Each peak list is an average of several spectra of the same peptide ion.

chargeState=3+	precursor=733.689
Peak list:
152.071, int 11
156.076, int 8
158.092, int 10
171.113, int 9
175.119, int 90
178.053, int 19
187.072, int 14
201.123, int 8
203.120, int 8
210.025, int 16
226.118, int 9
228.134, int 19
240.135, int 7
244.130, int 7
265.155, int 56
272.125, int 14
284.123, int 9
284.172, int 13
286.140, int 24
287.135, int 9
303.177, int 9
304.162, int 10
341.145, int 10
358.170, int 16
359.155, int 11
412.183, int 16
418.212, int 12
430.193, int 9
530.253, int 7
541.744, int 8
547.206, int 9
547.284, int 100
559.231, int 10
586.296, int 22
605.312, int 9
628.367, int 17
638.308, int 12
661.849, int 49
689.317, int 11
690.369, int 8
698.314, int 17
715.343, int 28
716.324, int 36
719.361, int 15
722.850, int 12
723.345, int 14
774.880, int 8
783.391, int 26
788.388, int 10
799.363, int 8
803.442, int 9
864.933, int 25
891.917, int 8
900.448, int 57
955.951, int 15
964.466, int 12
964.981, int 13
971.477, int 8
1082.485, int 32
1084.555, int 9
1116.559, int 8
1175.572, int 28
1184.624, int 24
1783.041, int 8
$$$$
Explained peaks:
  158.092 y1-NH3+
  175.119 y1+
  244.130 a3+
  272.125 b3+
  303.177 y3+
  605.312 y10++
  661.849 y11++
  719.361 y12++
  774.880 y13-NH3++
  783.391 y13++
  788.388 y7+
  864.933 y14++
  891.917 y15-NH3++
  900.448 y15++
  955.951 y16-NH3++
  964.466 y16++
  964.981 y16++ isotope
Potential peptides:
  GDVQAYQDIRHQLENEAGR, 99%
Mods: none; Chemical formula: C91H143N31O33; Theoretical neutral mass: 2198.0465 Da; Intensity explained: 33%; Bonds covered: 10 of 18; Source protein: Trehalose-6-phosphate synthase (otsA, P31677); Species: Escherichia coli

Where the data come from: The specimen is from Escherichia coli. The fragments were produced by HCD.